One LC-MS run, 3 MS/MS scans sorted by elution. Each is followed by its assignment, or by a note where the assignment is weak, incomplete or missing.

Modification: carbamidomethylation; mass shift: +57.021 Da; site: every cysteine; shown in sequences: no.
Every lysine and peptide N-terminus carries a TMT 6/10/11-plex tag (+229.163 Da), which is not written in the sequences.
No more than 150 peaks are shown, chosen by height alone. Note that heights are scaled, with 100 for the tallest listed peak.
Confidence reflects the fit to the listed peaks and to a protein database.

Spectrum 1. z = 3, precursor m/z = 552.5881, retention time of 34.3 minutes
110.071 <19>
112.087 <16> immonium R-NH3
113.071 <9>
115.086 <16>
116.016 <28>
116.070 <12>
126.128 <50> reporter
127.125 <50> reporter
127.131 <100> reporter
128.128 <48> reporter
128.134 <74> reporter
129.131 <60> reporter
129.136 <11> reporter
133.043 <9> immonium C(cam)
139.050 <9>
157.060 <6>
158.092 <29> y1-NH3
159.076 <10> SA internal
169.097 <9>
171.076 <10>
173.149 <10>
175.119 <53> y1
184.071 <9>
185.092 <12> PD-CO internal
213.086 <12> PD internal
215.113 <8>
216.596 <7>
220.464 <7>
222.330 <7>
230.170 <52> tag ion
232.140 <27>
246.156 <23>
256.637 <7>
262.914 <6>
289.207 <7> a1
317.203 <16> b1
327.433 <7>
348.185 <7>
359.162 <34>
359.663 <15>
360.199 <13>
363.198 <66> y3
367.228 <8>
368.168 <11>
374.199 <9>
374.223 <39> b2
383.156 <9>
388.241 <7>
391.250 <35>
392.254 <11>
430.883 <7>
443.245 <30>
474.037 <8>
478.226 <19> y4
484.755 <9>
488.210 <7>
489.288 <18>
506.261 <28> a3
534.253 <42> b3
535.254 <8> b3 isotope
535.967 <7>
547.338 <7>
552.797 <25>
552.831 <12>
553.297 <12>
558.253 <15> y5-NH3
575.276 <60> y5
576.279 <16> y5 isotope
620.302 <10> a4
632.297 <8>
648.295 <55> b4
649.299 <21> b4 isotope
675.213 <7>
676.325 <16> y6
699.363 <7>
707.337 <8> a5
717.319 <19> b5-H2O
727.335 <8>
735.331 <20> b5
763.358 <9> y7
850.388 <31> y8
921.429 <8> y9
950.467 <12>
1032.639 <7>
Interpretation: SGCNSASSTPDSTR, 99%
Residues the ladder does not order: S12-T13

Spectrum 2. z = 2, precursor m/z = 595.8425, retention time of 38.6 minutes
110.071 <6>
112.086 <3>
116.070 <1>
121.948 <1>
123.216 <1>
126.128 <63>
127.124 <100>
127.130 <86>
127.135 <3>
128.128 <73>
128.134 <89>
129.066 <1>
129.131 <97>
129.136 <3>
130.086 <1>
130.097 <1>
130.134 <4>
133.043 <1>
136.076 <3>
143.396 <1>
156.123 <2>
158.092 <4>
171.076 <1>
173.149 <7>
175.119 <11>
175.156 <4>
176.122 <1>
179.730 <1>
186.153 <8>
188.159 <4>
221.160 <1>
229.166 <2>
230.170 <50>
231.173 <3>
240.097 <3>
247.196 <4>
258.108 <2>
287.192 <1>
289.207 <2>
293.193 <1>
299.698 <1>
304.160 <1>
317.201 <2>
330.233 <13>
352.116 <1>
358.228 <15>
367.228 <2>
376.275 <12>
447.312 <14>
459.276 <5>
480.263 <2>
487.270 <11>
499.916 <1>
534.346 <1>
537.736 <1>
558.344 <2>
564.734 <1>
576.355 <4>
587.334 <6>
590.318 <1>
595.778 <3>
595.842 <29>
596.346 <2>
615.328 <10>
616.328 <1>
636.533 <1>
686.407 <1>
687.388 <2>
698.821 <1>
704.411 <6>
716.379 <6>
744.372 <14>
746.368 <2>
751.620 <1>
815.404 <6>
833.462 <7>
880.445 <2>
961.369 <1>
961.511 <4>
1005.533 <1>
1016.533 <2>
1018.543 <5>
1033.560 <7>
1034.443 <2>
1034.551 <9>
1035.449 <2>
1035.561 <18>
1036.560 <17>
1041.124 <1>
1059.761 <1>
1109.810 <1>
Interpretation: unassigned

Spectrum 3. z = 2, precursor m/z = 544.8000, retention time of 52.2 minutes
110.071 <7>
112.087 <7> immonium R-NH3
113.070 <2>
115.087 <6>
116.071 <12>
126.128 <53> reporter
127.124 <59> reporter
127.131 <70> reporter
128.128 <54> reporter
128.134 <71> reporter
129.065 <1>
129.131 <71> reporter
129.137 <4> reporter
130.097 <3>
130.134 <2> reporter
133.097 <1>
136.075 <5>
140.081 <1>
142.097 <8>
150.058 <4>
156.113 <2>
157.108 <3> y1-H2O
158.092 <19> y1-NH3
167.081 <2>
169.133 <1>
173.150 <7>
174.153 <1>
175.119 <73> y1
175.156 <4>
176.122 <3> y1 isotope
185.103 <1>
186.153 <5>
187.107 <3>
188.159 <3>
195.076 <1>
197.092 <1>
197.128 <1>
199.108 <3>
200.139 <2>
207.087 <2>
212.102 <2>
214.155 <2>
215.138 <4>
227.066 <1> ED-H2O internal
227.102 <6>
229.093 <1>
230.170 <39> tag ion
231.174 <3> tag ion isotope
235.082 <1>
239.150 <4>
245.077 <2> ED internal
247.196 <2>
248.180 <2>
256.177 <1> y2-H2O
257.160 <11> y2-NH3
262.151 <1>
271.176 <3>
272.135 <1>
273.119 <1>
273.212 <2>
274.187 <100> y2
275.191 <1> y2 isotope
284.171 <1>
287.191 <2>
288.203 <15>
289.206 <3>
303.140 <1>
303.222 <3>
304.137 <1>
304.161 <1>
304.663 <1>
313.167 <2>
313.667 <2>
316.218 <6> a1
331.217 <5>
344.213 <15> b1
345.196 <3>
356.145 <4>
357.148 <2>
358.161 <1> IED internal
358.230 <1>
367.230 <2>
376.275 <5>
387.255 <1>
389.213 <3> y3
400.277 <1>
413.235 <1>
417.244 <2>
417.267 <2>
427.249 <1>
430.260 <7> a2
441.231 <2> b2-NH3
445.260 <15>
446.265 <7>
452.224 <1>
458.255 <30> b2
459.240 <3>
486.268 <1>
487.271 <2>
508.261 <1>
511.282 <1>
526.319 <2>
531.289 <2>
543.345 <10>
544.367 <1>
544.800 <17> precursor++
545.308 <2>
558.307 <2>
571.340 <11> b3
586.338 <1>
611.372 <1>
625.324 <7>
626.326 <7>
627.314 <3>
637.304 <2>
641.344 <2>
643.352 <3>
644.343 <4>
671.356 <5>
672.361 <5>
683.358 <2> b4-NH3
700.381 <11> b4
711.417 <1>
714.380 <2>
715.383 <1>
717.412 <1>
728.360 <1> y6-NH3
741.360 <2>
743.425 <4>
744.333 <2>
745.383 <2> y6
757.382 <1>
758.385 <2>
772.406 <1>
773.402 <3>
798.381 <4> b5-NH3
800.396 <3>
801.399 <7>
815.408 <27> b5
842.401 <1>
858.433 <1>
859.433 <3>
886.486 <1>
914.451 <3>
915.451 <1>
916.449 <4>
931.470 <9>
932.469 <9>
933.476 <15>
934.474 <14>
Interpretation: NNIEDVR, 80%

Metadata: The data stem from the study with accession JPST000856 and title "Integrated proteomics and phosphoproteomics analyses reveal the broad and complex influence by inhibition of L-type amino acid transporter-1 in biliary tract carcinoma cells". The biological source of the sample is Homo sapiens. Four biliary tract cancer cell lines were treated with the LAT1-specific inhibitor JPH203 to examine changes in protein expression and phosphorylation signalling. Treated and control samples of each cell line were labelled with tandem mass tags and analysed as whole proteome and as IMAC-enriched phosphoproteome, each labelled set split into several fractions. Digested with trypsin. Spectra from Q Exactive.